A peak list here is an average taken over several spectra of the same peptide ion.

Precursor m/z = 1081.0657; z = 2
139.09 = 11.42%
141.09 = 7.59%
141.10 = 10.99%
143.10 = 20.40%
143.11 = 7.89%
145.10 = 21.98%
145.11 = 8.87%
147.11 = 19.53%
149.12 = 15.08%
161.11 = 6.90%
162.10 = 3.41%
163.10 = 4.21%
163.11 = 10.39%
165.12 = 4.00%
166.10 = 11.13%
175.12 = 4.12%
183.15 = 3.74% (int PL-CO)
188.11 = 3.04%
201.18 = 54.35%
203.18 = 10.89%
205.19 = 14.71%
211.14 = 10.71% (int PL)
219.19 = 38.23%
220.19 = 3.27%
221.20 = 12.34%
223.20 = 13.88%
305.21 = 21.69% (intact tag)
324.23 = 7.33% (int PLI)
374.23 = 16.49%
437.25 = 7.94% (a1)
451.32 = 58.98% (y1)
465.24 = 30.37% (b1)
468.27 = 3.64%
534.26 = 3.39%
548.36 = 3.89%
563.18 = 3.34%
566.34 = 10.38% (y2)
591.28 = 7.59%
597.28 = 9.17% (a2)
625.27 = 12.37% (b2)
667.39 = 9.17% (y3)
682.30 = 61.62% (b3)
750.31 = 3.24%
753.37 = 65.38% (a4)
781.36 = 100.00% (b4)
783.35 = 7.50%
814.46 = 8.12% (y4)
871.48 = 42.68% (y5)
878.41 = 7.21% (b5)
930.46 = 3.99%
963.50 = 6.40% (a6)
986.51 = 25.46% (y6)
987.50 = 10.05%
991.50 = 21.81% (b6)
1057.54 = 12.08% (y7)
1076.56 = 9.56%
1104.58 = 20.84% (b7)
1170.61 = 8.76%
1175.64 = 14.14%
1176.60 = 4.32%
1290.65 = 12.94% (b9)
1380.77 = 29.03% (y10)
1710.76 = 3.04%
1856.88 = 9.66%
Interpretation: (+304.21)-C(+57.02)C(+57.02)GVPLIAN(+0.98)GFTDK(+304.21) (almost certain)
PTMs: an iTRAQ 8-plex tag on the N-terminus, carbamidomethylation on C1, carbamidomethylation on C2, deamidation on N9 and an iTRAQ 8-plex tag on K14 | Elemental formula: C80[13C]14H153N23[15N]2O28S2 | Calculated monoisotopic mass: 2160.1169 Da | Cleavages seen: 13 of 13 | Protein match: Anaerobic glycerol-3-phosphate dehydrogenase subunit C (glpC, P0A996) | Residues: 201-214 | Order not fixed by the main ion series: none

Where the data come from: Origin (species): Escherichia coli. The spectra were recorded with HCD fragmentation.